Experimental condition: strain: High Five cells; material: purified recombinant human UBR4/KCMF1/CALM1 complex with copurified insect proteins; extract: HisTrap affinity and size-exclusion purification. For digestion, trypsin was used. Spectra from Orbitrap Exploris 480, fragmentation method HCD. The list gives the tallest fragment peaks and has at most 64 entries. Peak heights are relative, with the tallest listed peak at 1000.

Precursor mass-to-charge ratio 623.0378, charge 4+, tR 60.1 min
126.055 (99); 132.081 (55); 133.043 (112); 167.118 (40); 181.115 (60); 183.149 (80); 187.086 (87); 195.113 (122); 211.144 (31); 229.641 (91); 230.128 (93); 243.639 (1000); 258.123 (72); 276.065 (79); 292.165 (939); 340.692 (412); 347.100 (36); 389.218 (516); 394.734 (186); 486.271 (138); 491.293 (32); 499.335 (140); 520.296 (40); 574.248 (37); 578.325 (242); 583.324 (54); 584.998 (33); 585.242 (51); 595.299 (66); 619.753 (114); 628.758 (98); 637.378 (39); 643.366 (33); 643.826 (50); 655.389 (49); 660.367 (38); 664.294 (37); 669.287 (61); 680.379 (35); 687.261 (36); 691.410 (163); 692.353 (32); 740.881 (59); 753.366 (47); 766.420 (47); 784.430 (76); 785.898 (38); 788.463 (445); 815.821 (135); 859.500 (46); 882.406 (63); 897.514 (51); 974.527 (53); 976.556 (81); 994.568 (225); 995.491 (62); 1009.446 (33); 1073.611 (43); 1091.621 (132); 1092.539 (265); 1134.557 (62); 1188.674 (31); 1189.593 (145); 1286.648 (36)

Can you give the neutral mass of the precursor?
It is 2488.122 Da, since (m/z − 1.00728) × 4 gives that value.

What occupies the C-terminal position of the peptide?
Lysine (K).

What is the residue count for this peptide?
Residue count: 21.

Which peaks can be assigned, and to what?
491.293 → y4
578.325 → y5 +S
691.410 → y6 +L
788.463 → y7 +P
394.734 → y7^2
859.500 → y8 +A
974.527 → y9 +D
1134.557 → y10 +C(cam)
258.123 → b2 +AW
1009.446 → b8
585.242 → b9^2 +C(cam)
628.758 → b10^2 +S
815.821 → b13^2 +VC(cam)D
619.753 → b10-H2O^2
669.287 → b11-H2O^2
230.128 → a2
347.100 → internal C(cam)DA
133.043 → imm C(cam)

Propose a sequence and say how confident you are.
AWC(cam)VHHFAC(cam)SVC(cam)DAPLSTRSK (secure)

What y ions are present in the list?
y4, y5, y6, y7, y8, y9 and y10.

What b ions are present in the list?
b2, b8, b9, b10 and b13.

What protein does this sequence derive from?
LIM domain-containing protein (LOC113496330, A0A7E5VSH9), residues 284 to 304.